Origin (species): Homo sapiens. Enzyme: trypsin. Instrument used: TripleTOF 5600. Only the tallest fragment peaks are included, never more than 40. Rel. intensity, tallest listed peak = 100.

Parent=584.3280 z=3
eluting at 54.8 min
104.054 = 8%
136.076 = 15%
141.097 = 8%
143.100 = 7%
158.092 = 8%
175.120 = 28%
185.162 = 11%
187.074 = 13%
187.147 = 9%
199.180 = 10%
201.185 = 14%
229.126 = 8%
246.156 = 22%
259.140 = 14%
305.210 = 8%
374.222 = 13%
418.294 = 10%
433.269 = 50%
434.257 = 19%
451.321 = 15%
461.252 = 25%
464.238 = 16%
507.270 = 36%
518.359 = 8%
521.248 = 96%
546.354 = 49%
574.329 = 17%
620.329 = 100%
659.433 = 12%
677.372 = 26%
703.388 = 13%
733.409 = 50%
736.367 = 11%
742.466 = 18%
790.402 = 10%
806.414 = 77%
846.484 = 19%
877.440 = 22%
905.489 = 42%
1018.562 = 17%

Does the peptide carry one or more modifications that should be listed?
Yes, modified as follows: an iTRAQ 8-plex tag on the N-terminus.

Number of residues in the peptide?
14 residues long.

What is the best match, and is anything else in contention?
(itraq8)-SDIGEVILVGGMTR (high, 99%)

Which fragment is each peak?
* 104.054 = immonium M
* 158.092 = y1-NH3
* 175.120 = y1
* 259.140 = y2-NH3
* 305.210 = cleaved tag
* 507.270 = b2
* 521.248 = y5
* 620.329 = y6
* 677.372 = b4
* 733.409 = y7
* 806.414 = b5
* 846.484 = y8
* 905.489 = b6
* 1018.562 = b7

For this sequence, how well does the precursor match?
The calculated m/z equals 584.3273; accordingly, the error equals +1.1 ppm.

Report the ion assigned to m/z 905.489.
The ion b6 accounts for m/z 905.489: the first 6 residues (SDIGEV), charge 1+.